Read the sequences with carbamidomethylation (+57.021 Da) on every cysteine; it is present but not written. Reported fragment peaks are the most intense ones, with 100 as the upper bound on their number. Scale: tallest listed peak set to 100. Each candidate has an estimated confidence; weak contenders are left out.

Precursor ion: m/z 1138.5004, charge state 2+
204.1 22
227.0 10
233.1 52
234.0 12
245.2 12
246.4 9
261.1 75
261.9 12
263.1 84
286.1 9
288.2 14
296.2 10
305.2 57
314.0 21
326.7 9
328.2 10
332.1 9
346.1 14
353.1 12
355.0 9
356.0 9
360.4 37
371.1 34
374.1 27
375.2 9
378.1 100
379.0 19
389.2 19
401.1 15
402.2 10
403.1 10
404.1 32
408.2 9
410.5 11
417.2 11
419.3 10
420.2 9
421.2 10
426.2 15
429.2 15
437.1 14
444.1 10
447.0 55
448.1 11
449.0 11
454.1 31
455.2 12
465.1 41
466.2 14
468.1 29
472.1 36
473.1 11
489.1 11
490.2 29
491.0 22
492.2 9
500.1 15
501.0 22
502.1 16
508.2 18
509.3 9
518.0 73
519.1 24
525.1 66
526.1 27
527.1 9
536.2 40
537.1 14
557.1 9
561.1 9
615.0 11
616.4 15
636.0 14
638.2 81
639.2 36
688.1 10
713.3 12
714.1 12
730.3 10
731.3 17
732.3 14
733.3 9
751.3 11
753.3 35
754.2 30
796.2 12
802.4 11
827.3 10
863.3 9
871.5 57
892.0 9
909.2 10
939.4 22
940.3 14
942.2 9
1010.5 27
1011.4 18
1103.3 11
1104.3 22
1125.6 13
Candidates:
1. M[+15.9949]DDSAPYIGANDAWDLGYTGK: 99%
Modified residues: oxidation on M1; Calculated monoisotopic mass: 2274.9739 Da; Bond coverage: 15 of 20; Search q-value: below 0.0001; Organism: Bacillus subtilis; Neutral mass: 2274.986 Da
Peak identities: 204.1 y2, 263.1 b2, 288.2 y3-17, 305.2 y3, 378.1 b3, 379.0 b3 isotope, 437.1 a4, 447.0 b4-18, 448.1 b4-18 isotope, 465.1 b4, 466.2 b4 isotope, 468.1 y4, 508.2 a5 or y5-17, 518.0 b5-18, 519.1 b5-18 isotope, 525.1 y5, 526.1 y5 isotope, 536.2 b5, 537.1 b5 isotope, 615.0 b6-18, 638.2 y6, 639.2 y6 isotope, 753.3 y7, 796.2 b7, 909.2 b8, 939.4 y8, 940.3 y8 isotope, 1010.5 y9, 1011.4 y9 isotope, 1125.6 y10

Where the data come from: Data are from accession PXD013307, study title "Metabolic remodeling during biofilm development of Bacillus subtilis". The biological source of the sample is Bacillus subtilis subsp. subtilis NCIB 3610 = ATCC 6051 = DSM 10. The sample: strain: NCIB 3610; material: pellicle biofilm cells; time: 32 h. The digestion used trypsin. Ion dissociation was performed by HCD. Expect fragment mass errors of up to 0.5 m/z.